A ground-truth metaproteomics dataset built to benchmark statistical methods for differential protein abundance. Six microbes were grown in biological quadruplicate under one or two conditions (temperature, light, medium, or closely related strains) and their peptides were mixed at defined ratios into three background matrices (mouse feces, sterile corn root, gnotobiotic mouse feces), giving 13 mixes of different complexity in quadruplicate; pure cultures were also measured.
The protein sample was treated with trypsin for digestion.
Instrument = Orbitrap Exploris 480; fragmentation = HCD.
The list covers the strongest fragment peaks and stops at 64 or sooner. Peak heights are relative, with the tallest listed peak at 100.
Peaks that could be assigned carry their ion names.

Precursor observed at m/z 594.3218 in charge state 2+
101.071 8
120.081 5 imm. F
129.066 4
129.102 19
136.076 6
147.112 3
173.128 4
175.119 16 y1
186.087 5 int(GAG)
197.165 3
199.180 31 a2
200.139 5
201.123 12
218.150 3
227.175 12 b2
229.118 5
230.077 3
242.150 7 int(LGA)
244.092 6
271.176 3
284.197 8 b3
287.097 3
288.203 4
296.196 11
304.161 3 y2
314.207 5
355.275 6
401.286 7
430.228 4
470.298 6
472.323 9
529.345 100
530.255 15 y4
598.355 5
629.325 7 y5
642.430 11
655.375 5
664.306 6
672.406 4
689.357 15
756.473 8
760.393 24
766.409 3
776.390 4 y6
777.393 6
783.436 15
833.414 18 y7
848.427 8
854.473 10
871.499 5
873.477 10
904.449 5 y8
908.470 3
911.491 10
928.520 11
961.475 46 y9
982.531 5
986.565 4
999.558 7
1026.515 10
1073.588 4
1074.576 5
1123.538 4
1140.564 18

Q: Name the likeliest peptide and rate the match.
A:
  LLGAGFVPEER (99%)
Probable second peptide in the scan: KLLDQGQAGDNIGALIR (3+), giving y2 288.203, y3 401.286, b4 470.298, y4 472.323, y5 529.345, b5 598.355, y6 642.430, b6 655.375, y7 756.473, b7 783.436, b8 854.473, y8 871.499, b9 911.491, y9 928.520, y10 999.558, b10 1026.515, b11 1140.564